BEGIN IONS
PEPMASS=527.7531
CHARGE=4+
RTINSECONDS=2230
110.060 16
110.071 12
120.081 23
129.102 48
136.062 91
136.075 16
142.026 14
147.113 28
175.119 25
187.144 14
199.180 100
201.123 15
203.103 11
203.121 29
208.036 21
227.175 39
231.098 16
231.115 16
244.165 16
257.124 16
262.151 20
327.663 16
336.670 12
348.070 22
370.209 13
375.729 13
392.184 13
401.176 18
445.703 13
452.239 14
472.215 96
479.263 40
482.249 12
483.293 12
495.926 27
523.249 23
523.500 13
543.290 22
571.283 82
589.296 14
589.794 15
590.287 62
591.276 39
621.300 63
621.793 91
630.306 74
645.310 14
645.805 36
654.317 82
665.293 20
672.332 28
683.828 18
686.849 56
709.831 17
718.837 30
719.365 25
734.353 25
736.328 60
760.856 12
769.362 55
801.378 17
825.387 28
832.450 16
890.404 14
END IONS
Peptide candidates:
1) RDEAVTEQSEMLKAEESR	confident, 99%
Modified residues: none
Molecular formula: C84H142N26O35S
Calculated monoisotopic mass: 2106.9852 Da
Share of listed intensity explained: 39%
Cleavages seen: 12 of 17
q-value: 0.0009
Protein match: Small ribosomal subunit protein bS6 (rpsF, Q9HUM9)
Position in protein: 92-109
Neutral mass: 2106.983 Da
Marked peaks: 175.119 = y1, 262.151 = y2, 327.663 = b6-H2O^2, 336.670 = b6^2, 392.184 = b7-H2O^2, 401.176 = b3, 472.215 = b4, 482.249 = y8^2, 523.249 = precursor-H2O^4, 523.500 = precursor-NH3^4, 543.290 = a5, 571.283 = b5, 590.287 = y10^2, 591.276 = y5, 645.805 = y11-NH3^2, 654.317 = y11^2, 672.332 = b6, 709.831 = y12-H2O^2, 718.837 = y12^2, 719.365 = y6, 769.362 = y13^2, 801.378 = b7, 832.450 = y7

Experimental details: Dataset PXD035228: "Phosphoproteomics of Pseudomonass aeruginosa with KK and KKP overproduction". Organism: Pseudomonas aeruginosa PAO1. Sample details: strain: PAO1; genotype: overexpression of pfkA-pfkB-pfpC (KKP) from pHERD20T; treatment: L-arabinose induction; medium: LB with ampicillin. The protein sample was treated with trypsin for digestion. Fragment spectra were generated by HCD and measured on Q Exactive HF.